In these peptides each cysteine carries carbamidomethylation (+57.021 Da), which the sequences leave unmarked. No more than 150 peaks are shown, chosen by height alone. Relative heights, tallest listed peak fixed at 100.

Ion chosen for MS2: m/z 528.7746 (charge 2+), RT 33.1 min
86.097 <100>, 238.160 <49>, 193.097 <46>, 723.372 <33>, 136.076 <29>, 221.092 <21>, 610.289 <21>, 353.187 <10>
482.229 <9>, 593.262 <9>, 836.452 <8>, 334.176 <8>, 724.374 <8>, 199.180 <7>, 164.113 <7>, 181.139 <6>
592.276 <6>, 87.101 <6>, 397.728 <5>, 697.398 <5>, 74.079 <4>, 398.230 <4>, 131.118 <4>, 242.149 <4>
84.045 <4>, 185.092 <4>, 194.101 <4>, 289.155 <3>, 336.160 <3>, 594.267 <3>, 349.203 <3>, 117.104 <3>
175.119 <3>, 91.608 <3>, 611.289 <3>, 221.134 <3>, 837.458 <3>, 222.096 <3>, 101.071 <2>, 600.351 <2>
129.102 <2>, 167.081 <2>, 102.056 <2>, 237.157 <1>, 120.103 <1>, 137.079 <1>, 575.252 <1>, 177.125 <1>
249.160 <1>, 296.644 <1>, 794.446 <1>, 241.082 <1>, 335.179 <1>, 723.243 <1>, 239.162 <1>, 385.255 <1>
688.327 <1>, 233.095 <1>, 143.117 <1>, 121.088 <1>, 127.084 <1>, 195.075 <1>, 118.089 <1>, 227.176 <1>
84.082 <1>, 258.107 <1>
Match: GYILQEDGR(+6), high, 99%
Modified residues: a heavy SILAC label on R9
Intensity explained: 87%
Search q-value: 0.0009
Protein's organism: Homo sapiens
Measured neutral mass: 1055.535 Da
Residues the ladder does not order: G1-Y2
Peak labels:
imm(E-18)	84.045
imm(L/I)	86.097
imm(L/I) iso1	87.101
imm(Q)	101.071
imm(E)	102.056
imm(Y)	136.076
imm(Y) iso1	137.079
y1-17	164.113
y1	181.139
a2	193.097
a2 iso1	194.101
int IL-28	199.180
b2	221.092
y2-17	221.134
b2 iso1	222.096
int IL	227.176
y2	238.160
y2 iso1	239.162
int LQ	242.149
int QE	258.107
y5-18^2+	296.644
b3	334.176
y3-18	335.179
y3-17	336.160
y3	353.187
y4	482.229
y5-18	592.276
y5-17	593.262
y5-17 iso1	594.267
y5	610.289
y5 iso1	611.289
y6	723.372
y6 iso1	724.374
y7	836.452
y7 iso1	837.458

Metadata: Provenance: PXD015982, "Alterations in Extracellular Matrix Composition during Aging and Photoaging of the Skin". The analysed material came from Homo sapiens. Sample details: material: skin, hip; extract: cellular fraction (NaCl/CHAPS). Proteins were proteolysed with trypsin. MS used: LTQ Orbitrap Velos.